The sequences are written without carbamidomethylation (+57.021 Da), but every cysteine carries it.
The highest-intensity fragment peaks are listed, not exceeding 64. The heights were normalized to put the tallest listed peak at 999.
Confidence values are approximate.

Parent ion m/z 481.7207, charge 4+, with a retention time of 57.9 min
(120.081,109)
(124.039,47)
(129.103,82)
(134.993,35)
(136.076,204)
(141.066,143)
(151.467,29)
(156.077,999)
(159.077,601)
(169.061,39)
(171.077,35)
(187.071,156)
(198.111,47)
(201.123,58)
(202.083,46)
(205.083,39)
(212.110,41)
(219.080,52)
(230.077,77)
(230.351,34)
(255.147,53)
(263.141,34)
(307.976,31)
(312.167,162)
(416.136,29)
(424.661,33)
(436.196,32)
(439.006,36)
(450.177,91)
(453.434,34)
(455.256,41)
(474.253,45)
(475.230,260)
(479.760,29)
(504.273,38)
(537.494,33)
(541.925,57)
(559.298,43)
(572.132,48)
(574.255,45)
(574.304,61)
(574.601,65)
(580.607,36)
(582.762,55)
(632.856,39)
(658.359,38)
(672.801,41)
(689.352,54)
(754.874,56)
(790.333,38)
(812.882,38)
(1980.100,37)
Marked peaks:
156.077,y1 +H
255.147,y2 +V
312.167,y3 +G
475.230,y4 +Y
574.304,y5 +V
689.352,y11++
754.874,y12++ +M
541.925,y13+++ +D
187.071,b2 +DA
416.136,b4 +ND
169.061,b2-H2O
159.077,a2
202.083,ND-CO internal
230.077,ND internal
263.141,VY internal
120.081,Imm-F
136.076,Imm-Y
Candidate peptides:
- DANDMFRKNEEVYGVH (very strong, 99%)
Monoisotopic mass: 1922.8581 Da; Explained intensity: 65%; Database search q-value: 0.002; Species: Trichoplusia ni; Observed mass: 1922.854 Da; Peptide ends: one end was not made by the enzyme; Order not shown by the fragments: D1-A2, F6-E11

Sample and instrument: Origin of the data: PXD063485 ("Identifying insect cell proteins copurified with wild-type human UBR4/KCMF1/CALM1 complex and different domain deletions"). The sample derives from Trichoplusia ni. Sample conditions: strain: High Five cells; material: purified recombinant human UBR4/KCMF1/CALM1 complex with copurified insect proteins; extract: HisTrap affinity and size-exclusion purification. Proteins were subjected to digestion with Asp-N. MS instrument: Orbitrap Exploris 480 | fragmentation: HCD.